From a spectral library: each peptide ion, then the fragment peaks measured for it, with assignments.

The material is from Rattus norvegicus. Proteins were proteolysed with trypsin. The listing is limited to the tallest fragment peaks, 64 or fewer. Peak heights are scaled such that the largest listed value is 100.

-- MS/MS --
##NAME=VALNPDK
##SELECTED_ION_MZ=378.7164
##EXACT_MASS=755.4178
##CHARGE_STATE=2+
m/z|Relative|Annotation
102.055|3|
107.967|22|
110.072|9|
116.071|6|
129.103|18|y1-H2O
130.087|12|y1-NH3
136.076|7|
143.118|55|a2
147.113|26|y1
156.077|6|
157.134|7|int. AL-CO
158.964|5|
169.134|8|
171.077|6|
171.113|24|b2
175.119|9|
183.113|3|
185.093|5|int. PD-CO
185.129|6|int. AL
195.077|5|
212.103|3|int. NP
213.087|12|int. PD
213.098|6|
226.118|5|
228.135|9|int. LN
231.098|5|
259.022|6|
262.140|23|y2
284.932|8|
299.172|5|int. ALN
320.675|7|
341.182|11|y3-H2O
359.193|100|y3
361.147|7|
374.214|5|
456.207|8|y4-NH3
473.236|19|y4
503.256|6|
586.321|9|y5
657.358|25|y6
How sure: 0.99

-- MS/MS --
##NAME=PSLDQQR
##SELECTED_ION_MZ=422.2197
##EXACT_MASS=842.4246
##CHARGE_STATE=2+
m/z|Relative|Annotation
101.071|39|imm(Q)
102.055|30|
110.060|9|
110.072|22|
115.087|22|
127.050|10|
129.066|11|
129.102|80|
130.086|37|
136.076|82|
141.066|20|
141.102|10|
143.082|16|
147.113|51|
153.066|40|
157.097|53|a2
158.093|18|y1-NH3
159.077|21|
167.082|18|b2-H2O
171.076|28|
173.129|19|
175.119|51|y1
181.061|12|
185.092|26|b2
187.071|9|
195.077|13|
198.088|11|
199.071|9|
201.123|9|
218.103|24|
218.595|44|
226.082|20|
226.118|19|
238.082|16|
241.082|12|
242.114|9|
244.093|28|
250.118|20|
255.109|54|
256.093|24|
273.119|23|
286.151|11|y2-NH3
310.176|35|
329.187|29|
337.114|11|
339.130|16|
355.125|26|
366.141|36|
367.125|29|
383.168|17|
384.151|41|
416.262|12|
424.219|14|
431.236|55|y3
487.298|16|
535.252|17|
544.320|42|
546.263|23|y4
553.263|14|
646.284|9|
657.369|28|
659.346|37|y5
664.294|31|
746.379|100|y6
How sure: 0.99

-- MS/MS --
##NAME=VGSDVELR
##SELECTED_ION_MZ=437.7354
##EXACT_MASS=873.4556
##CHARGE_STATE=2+
m/z|Relative|Annotation
107.967|25|
129.102|32|a2
157.097|33|b2
164.921|100|
175.119|37|y1
250.950|12|
259.108|24|
268.961|26|
271.177|12|y2-NH3
283.030|19|
288.204|44|y2
326.931|39|
348.156|20|
362.948|34|
516.315|41|y4
718.374|39|y6
775.394|95|y7
How sure: 0.99